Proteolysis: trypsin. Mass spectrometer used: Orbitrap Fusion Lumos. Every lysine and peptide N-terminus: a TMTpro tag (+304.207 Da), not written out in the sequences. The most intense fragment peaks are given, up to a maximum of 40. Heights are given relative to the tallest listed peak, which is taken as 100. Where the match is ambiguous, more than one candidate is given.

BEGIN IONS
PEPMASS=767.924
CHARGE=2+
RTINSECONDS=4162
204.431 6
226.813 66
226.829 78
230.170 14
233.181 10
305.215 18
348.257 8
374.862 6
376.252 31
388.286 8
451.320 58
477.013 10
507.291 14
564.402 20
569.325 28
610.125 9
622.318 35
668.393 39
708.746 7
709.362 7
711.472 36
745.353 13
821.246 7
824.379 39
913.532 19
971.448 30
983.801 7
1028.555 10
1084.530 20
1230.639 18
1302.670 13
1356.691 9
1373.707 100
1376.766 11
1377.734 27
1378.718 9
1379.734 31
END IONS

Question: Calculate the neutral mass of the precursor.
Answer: It is 1533.833 Da, since (m/z − 1.00728) × 2 gives that value.

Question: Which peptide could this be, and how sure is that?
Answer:
#1 AMDSDFLK: 99%

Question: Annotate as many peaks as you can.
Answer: 305.215 [intact tag] | 348.257 [a1] | 376.252 [b1] | 451.320 [y1] | 507.291 [b2] | 564.402 [y2] | 622.318 [b3] | 711.472 [y3] | 824.379 [b5] | 913.532 [y5] | 971.448 [b6] | 1028.555 [y6] | 1084.530 [b7]

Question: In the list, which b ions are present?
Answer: b1, b2, b3, b5, b6 and b7.

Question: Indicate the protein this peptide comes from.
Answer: Uncharacterized protein (Bd3291, Q6MI78), residues 60 to 67.

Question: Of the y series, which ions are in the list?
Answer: y1, y2, y3, y5 and y6.

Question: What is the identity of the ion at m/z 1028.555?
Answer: The signal at m/z 1028.555 corresponds to y6, namely the last 6 residues (DSDFLK), charge 1+.